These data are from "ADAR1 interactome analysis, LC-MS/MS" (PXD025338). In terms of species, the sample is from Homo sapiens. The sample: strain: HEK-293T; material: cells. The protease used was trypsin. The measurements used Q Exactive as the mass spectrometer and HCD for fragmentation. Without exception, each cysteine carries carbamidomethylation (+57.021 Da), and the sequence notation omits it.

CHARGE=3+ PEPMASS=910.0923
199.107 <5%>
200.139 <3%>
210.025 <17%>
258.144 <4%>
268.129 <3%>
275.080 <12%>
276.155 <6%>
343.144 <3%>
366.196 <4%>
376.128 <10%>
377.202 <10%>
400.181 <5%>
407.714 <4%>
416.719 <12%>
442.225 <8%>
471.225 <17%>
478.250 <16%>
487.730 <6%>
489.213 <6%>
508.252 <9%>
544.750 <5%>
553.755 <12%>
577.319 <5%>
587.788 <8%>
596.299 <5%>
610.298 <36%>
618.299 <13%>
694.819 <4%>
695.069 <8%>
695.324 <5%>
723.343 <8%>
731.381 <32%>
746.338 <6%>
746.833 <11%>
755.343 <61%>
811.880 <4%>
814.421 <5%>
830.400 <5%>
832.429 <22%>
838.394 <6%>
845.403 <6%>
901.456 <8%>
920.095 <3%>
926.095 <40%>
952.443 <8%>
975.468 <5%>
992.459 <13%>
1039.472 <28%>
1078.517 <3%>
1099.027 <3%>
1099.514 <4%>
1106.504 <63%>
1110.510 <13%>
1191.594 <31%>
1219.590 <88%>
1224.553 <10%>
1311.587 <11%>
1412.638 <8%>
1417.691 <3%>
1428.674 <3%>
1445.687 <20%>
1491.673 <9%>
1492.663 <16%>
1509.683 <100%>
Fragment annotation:
y2 +EK	276.155
y3 +T	377.202
y4 +T	478.250
y5 +V	577.319
y7 +NM(ox)	838.394
y8 +N	952.443
y9 +S	1039.472
y10 +A	1110.510
y11 +N	1224.553
y12 +S	1311.587
y13 +T	1412.638
y14 +P	1509.683
y14^2	755.343
y15^2 +I	811.880
b5	618.299
b6 +L	731.381
b6^2	366.196
b7 +T	832.429
b7^2	416.719
b8 +C	992.459
b9 +N	1106.504
b9^2	553.755
b10 +I	1219.590
b10^2	610.298
b12 +PT	1417.691
b15^2 +SNA	845.403
y2-H2O	258.144
y9-CH4SO	975.468
y14-CH4SO	1445.687
y14-H2O	1491.673
y14-NH3	1492.663
y14-CH4SO^2	723.343
y14-H2O^2	746.338
y14-NH3^2	746.833
b7-H2O	814.421
b7-H2O^2	407.714
b8-H2O^2	487.730
b9-H2O^2	544.750
a10	1191.594
internal PT	199.107
internal CN	275.080
internal TCN	376.128
internal PTSN	400.181
internal LTCN	489.213
Best hit: RNAEFLTCNIPTSNASNNM(ox)VTTEK
Probability: 0.99
Elemental formula: C111H182N34O42S2; Error: -1.5 ppm; Intensity explained: 83%; Backbone bonds with an ion: 17 of 23; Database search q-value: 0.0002; Protein's organism: Homo sapiens; Neutral mass: 2727.255 Da; Order not shown by the fragments: R1-F5, N18-M19, E23-K24